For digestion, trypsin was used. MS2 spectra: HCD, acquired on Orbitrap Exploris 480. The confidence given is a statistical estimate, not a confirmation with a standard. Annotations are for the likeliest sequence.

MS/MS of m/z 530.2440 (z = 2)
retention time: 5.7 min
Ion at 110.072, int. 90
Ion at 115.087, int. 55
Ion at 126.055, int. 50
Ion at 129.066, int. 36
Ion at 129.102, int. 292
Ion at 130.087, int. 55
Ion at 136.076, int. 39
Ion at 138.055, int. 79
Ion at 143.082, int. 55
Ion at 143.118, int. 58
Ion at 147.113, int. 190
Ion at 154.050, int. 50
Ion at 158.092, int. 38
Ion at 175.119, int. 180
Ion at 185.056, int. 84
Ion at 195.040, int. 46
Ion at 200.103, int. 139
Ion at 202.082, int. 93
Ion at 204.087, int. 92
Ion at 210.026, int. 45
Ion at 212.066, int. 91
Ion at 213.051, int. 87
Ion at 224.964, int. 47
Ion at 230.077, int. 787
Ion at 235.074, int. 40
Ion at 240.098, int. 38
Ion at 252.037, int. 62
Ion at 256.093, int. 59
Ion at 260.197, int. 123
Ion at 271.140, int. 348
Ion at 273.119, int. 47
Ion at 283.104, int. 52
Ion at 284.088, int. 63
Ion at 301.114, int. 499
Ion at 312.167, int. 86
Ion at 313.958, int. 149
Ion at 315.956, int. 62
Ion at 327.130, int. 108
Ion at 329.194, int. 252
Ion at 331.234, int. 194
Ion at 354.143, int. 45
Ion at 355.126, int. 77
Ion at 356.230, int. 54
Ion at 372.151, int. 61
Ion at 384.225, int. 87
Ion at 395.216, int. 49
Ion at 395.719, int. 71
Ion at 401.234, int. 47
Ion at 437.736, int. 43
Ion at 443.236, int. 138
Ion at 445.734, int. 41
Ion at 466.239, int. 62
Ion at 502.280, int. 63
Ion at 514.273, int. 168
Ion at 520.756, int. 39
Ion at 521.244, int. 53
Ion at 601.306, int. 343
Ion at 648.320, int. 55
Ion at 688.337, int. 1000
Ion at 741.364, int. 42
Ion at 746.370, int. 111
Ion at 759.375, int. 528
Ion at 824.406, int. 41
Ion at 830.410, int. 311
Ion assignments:
115.087,int. AA-CO
143.082,int. AA
158.092,y1-NH3
175.119,y1
202.082,a2
212.066,b2-H2O
213.051,b2-NH3
230.077,b2
273.119,a3
283.104,b3-H2O
284.088,b3-NH3
301.114,b3
312.167,y3-NH3
329.194,y3
354.143,b4-H2O
355.126,b4-NH3
372.151,b4
443.236,y4
514.273,y5
521.244,parent-H2O 2+
601.306,y6
688.337,y7
741.364,y8-H2O
759.375,y8
830.410,y9
Plausible peptides: {"DNAASSANPGR": "99%"}
Chemical formula: C40H66N16O18
Calculated monoisotopic mass: 1058.4741 Da
Precursor mass error: -0.6 ppm
Protein: DUF4191 domain-containing protein (C0Q91_24620, A0A2A2UJP7)
Position in protein: 5-15
Organism: Streptomyces albidoflavus
Precursor neutral mass: 1058.473 Da